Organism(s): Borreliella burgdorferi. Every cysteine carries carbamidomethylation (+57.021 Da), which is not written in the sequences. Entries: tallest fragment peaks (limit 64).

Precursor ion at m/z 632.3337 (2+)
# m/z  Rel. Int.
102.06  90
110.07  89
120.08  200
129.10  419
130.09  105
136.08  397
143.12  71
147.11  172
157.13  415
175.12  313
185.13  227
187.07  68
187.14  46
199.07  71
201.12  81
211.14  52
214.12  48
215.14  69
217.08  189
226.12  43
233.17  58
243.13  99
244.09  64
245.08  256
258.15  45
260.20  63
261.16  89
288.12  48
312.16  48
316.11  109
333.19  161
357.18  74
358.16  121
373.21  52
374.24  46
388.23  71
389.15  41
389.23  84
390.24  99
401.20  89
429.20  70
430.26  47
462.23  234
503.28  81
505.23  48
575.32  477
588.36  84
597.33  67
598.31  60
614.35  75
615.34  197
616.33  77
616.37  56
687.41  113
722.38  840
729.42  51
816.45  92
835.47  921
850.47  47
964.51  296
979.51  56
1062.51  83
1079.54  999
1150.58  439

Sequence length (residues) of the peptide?
Length: 11 residues.

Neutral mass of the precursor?
First m/z − 1.00728, then × 2: 1262.653 Da.

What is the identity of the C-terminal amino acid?
R = arginine.

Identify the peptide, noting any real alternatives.
LAN(+0.98)ELFLESAR
Probability: 99%

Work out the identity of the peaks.
| m/z | ion |
|---|---|
| 102.06 | imm. E |
| 120.08 | imm. F |
| 157.13 | a2 |
| 175.12 | y1 |
| 185.13 | b2 |
| 187.07 | internal AN(+0.98) |
| 199.07 | internal ES-H2O |
| 215.14 | internal EL-CO |
| 217.08 | internal ES |
| 233.17 | internal LF-CO |
| 243.13 | internal EL |
| 245.08 | internal N(+0.98)E |
| 261.16 | internal LF |
| 288.12 | internal ESA |
| 316.11 | internal AN(+0.98)E |
| 333.19 | y3 |
| 358.16 | internal N(+0.98)EL |
| 374.24 | internal LFL |
| 401.20 | a4 |
| 429.20 | b4 |
| 462.23 | y4 |
| 503.28 | internal ELFL |
| 505.23 | internal N(+0.98)ELF |
| 575.32 | y5 |
| 722.38 | y6 |
| 835.47 | y7 |
| 964.51 | y8 |
| 1062.51 | y9-NH3 |
| 1079.54 | y9 |
| 1150.58 | y10 |

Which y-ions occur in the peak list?
y1, y3, y4, y5, y6, y7, y8, y9 and y10.